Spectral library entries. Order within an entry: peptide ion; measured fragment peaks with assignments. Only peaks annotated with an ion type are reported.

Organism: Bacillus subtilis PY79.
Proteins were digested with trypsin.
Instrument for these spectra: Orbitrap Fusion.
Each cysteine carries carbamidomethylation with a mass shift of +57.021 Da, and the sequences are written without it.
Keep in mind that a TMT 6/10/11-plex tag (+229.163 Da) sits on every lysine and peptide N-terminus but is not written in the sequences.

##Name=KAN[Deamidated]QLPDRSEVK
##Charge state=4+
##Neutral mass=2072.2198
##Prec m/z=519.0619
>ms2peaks
  m=230.1709 h=111 (intact tag)
  m=376.2769 h=76 (y1)
  m=475.3459 h=52 (y2)
  m=559.4343 h=29 (a1)
  m=587.4288 h=20 (b1)
  m=604.3884 h=22 (y3)
  m=630.4719 h=15 (a2)
  m=691.4197 h=43 (y4)
  m=773.4948 h=321 (b3)
  m=847.5222 h=110 (y5)
  m=873.5580 h=23 (a4)
  m=901.5558 h=152 (b4)
  m=986.6408 h=64 (a5)
  m=1014.6354 h=105 (b5)
  m=1042.5730 h=31 (y7-NH3)
  m=1059.6007 h=60 (y7)
  m=1172.6866 h=18 (y8)
  m=1226.7170 h=77 (b7)
  m=1282.7235 h=38 (y9-H2O)
  m=1300.7455 h=170 (y9)
  m=1365.7886 h=18 (b8-NH3)
  m=1382.8203 h=30 (b8)
  m=1397.7605 h=13 (y10-H2O)
  m=1570.8995 h=24 (a10)
  m=1581.8665 h=14 (b10-NH3)
  m=1598.8884 h=57 (b10)
  m=2073.2258 h=999 (p)
Assignment confidence: 95%